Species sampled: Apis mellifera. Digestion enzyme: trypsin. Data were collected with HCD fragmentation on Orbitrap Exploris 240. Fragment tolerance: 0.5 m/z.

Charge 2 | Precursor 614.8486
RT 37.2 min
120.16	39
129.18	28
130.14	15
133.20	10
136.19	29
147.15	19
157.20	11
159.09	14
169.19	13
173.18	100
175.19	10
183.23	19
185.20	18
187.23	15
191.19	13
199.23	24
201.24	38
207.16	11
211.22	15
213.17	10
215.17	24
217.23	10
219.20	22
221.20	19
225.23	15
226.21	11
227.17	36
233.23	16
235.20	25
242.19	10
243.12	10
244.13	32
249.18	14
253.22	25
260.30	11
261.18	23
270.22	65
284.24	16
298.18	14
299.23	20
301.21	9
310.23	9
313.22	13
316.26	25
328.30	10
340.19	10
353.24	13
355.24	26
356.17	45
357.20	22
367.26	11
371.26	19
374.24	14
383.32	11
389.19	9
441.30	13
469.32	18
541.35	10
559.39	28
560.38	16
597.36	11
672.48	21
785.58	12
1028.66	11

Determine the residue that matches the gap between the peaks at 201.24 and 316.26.
Gap of 115.02 observed, consistent with residue mass 115.03 for aspartate (D).

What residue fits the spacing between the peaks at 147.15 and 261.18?
Peak-to-peak difference 114.03; matches asparagine (N), residue mass 114.04.

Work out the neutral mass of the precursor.
From (m/z − 1.00728) × 2 we get 1227.683 Da.

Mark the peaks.
mz,ion
129.18,y1-H2O
147.15,y1
173.18,a2
183.23,b2-H2O
201.24,b2
261.18,y2
298.18,b3-H2O
316.26,b3
356.17,y3-H2O
374.24,y3
559.39,y5
672.48,y6
785.58,y7
1028.66,y9

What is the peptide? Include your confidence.
SIDQLIGQLNK (near certain, 99%)

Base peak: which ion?
At m/z 173.18: a2, corresponding to the first 2 residues (SI), charge 1+, minus CO.